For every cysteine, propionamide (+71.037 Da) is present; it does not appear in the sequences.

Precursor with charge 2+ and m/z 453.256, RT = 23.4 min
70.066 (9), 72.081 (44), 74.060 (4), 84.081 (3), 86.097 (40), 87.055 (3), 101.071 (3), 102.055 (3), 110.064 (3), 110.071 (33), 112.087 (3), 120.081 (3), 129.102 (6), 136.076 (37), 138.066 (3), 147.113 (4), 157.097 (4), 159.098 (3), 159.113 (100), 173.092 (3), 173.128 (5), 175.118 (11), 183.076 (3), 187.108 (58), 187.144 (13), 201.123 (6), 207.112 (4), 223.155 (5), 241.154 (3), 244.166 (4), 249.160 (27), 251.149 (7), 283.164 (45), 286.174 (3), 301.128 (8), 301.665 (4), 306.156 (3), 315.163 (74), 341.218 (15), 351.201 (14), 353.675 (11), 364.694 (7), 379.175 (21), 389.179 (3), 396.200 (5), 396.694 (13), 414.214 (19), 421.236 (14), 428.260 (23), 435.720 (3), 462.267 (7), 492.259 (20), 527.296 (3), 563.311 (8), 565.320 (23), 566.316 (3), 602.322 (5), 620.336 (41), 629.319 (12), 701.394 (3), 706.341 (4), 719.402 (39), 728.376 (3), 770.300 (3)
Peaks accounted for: y1 +R = 175.118 | y4 +SSL = 462.267 | y5 +T = 563.311 | y6 +G = 620.336 | y7 +V = 719.402 | b2 +SV = 187.108 | b3 +V = 286.174 | y6-H2O = 602.322 | y6-H2O 2+ = 301.665 | y7-H2O = 701.394 | y7-H2O 2+ = 351.201 | a2 = 159.113 | int. VG-CO = 129.102 | int. VG = 157.097 | int. SL-CO = 173.128 | int. SL = 201.123 | immonium V = 72.081 | immonium T = 74.060 | immonium L/I = 86.097 | immonium R-NH3 = 112.087
Sequences that fit: {"SVVGTSSLR": "99%"}
Mods: none
Molecular formula: C37H68N12O14
Calculated monoisotopic mass: 904.4978 Da
Bond coverage: 5 of 8
Protein match: Porphobilinogen deaminase (HMBS, Q2KIN5)
Position in protein: 141-149
Organism: Bos taurus
Observed mass: 904.497 Da
Residues whose order the peaks leave open: S1-V2, S6-L8

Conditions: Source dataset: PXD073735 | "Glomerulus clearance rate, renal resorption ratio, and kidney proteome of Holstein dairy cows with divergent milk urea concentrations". Sample source (organism): Bos taurus. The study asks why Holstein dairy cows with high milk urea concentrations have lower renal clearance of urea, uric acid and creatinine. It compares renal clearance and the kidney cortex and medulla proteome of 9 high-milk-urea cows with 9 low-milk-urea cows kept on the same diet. Experimental condition: strain: German Holstein; material: kidney cortex and medulla; medium: total mixed ration, 15% crude protein. For digestion, trypsin was used. Data acquired on Q Exactive HF.